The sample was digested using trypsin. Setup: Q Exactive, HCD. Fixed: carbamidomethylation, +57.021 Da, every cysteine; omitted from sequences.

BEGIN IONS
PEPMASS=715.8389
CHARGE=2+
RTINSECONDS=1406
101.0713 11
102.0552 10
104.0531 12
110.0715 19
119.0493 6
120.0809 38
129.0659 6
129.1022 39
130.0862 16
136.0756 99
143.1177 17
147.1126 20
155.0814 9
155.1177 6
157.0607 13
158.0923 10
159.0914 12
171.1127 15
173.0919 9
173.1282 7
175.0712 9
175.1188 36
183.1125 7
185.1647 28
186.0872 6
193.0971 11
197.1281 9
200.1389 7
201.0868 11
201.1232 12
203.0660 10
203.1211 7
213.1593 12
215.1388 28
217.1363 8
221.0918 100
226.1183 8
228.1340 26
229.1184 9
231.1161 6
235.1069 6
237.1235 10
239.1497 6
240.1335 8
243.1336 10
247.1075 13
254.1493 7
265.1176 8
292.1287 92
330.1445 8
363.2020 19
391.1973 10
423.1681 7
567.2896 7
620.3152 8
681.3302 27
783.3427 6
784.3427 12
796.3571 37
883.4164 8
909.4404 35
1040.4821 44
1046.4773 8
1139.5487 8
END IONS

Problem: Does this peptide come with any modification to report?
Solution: No.

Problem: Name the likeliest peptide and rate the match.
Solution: YGAVMIDNSSAFR (0.99)

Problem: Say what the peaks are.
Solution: 221.09 (b2), 136.08 (imm. Y), 292.13 (b3), 1040.48 (y9), 120.08 (imm. F), 796.36 (y7), 175.12 (y1), 909.44 (y8), 681.33 (y6), 228.13 (int GAV), 363.20 (a4), 143.12 (int AV-CO), 171.11 (int AV), 157.06 (int SS-H2O), 201.12 (int ID-CO), 104.05 (imm. M), 101.07 (int GA-CO), 193.10 (a2), 158.09 (y1-NH3), 391.20 (b4), 175.07 (int SS), 229.12 (int ID), 1139.55 (y10), 203.12 (int VM-CO), 567.29 (y5), 129.07 (int GA), 231.12 (int VM)

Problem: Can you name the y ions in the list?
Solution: y1, y5, y6, y7, y8, y9 and y10.

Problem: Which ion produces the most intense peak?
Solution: m/z 221.0918 is labelled b2, which refers to the first 2 residues (YG), charge 1+.